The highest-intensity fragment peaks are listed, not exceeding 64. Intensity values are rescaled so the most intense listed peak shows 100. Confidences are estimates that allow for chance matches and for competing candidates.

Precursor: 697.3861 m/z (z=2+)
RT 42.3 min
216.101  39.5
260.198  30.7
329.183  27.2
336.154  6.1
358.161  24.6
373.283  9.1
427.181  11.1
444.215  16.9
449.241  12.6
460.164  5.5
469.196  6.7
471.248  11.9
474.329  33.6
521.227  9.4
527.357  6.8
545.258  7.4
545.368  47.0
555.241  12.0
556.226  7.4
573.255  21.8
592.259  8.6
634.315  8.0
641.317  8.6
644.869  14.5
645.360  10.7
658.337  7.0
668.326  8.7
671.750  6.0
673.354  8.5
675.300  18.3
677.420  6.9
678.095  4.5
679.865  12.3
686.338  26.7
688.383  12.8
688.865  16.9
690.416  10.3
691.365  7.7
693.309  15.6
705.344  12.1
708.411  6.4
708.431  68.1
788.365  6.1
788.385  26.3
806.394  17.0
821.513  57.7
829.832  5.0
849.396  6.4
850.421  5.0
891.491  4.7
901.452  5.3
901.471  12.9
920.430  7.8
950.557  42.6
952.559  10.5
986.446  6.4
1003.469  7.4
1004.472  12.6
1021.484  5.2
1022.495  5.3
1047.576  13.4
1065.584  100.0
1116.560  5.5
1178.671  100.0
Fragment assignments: y10 1178.671 | y9 1065.584 | y6 708.431 | y7 821.513 | y5 545.368 | y8 950.557 | b2 216.101 | y4 474.329 | y2 260.198 | b3 329.183 | b6 686.338 | internal-IDE 358.161 | b5 573.255 | precursor-NH3^2 688.865 | b4 444.215 | y11-H2O^2 644.869 | y9-H2O 1047.576 | precursor-H2O^2 688.383 | internal-LYAT 449.241 | b9-NH3 1004.472 | b5-H2O 555.241 | internal-IDEL 471.248 | b4-NH3 427.181 | y11-NH3^2 645.360 | y6-H2O 690.416 | internal-DELY 521.227 | y3 373.283 | b6-H2O 668.326 | b8 920.430 | b5-NH3 556.226 | a5 545.258 | b9-H2O 1003.469 | y5-H2O 527.357 | b7 849.396 | internal-YAT 336.154 | b10-H2O 1116.560 | b9 13C 1022.495 | b9 1021.484
Putative peptide: SQIDELYATIKI
Confidence: 0.99
Competing matches: -
Modifications: none
Chemical formula: C63H104N14O21
Calculated monoisotopic mass: 1392.7500 Da
Mass error: +5.4 ppm
Species: Mus musculus

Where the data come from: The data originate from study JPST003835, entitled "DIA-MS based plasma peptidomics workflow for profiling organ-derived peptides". Species sampled: Mus musculus. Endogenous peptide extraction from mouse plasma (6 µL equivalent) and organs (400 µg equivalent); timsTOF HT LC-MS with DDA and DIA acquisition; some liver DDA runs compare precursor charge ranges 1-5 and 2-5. Data were acquired on peptides that had not been treated with a protease. Data were collected on timsTOF HT.